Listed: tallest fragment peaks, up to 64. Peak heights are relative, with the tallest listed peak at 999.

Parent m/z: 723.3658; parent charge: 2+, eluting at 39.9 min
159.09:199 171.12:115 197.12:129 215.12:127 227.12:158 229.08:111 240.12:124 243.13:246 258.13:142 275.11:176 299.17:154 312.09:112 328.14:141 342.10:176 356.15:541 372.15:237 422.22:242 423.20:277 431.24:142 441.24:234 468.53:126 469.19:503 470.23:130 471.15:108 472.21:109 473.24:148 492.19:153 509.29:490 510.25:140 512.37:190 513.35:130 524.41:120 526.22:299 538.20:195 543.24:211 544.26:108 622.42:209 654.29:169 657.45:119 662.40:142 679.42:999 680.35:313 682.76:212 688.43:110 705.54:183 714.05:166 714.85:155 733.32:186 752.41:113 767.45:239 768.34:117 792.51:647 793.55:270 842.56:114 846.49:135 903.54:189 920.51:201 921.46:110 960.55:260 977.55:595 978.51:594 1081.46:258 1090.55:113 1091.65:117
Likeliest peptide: [Gln->pyro-Glu]-QDELGQLGLSFQK 0.99
Precursor error: -1.9 ppm
Intensity explained: 56%
Backbone bonds with an ion: 10 of 12
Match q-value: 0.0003
Neutral mass: 1444.717 Da
Residues whose order the peaks leave open: Q1-D2, Q12-K13
Assigned peaks:
y6: 679.42
y7: 792.51
y9: 977.55
b3: 356.15
b4: 469.19
y4: 509.29
y6 isotope: 680.35
b5: 526.22
y7 isotope: 793.55
y9-NH3: 960.55
y3: 422.22
b7: 767.45
a4: 441.24
y5: 622.42
y8: 920.51
y8-NH3: 903.54
y2: 275.11
b6: 654.29
b2: 227.12
y6-NH3: 662.40
y2-NH3: 258.13
a3: 328.14
y4 isotope: 510.25
b4 isotope: 470.23
b7 isotope: 768.34
y10: 1090.55
y8 isotope: 921.46

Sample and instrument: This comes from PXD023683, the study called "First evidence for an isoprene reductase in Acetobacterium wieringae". Experimental condition: organism: enrichment culture (Acetobacterium wieringae and Comamonas sp.); material: cells; medium: H2/bicarbonate minimal medium; treatment: isoprene; time: 10 days. Cleaved with trypsin. Instrument = Orbitrap Fusion Lumos; fragmentation = HCD. Fragment m/z values are accurate only to about 0.5.